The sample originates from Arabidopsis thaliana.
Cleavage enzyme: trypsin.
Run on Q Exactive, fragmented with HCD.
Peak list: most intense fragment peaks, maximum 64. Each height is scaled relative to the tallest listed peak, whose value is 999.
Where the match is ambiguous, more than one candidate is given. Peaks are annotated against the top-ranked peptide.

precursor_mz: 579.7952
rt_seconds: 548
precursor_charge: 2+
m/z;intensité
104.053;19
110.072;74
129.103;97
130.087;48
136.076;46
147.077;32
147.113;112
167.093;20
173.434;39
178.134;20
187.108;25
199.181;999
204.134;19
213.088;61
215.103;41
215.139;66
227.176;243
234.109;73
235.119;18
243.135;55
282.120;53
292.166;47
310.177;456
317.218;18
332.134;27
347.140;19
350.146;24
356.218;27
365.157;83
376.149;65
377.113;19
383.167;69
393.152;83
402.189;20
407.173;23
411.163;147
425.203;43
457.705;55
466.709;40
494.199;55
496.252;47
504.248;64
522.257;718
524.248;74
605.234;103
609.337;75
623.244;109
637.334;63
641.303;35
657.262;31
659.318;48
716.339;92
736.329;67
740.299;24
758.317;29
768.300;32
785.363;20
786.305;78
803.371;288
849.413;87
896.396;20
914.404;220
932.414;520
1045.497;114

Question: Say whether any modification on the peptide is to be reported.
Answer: The answer is no.

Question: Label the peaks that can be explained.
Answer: 147.113 -> y1, 310.177 -> y2, 425.203 -> y3, 522.257 -> y4, 659.318 -> y5, 716.339 -> y6, 803.371 -> y7, 402.189 -> y7^2, 932.414 -> y8, 466.709 -> y8^2, 1045.497 -> y9, 227.176 -> b2, 356.218 -> b3, 637.334 -> b6, 849.413 -> b8, 129.103 -> y1-H2O, 130.087 -> y1-NH3, 292.166 -> y2-H2O, 504.248 -> y4-H2O, 641.303 -> y5-H2O, 785.363 -> y7-H2O, 914.404 -> y8-H2O, 457.705 -> y8-H2O^2, 199.181 -> a2, 609.337 -> a6, 213.088 -> int PD, 215.139 -> int IE-CO, 235.119 -> int HP, 243.135 -> int IE, 282.120 -> int SGH, 350.146 -> int HPD, 376.149 -> int PDY, 411.163 -> int ESGH, 110.072 -> immonium H, 136.076 -> immonium Y

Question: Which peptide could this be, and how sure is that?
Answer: IIESGHPDYK
Conf.: very high, 99%
Other possibilities: -

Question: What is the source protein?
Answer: NADPH-dependent oxidoreductase 2-alkenal reductase (AER, Q39172), residues 86 to 95 (shared; other genes: 1).

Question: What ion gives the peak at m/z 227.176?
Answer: m/z 227.176 corresponds to b2, i.e. the first 2 residues (II), charge 1+.

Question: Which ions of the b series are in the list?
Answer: b2, b3, b6 and b8.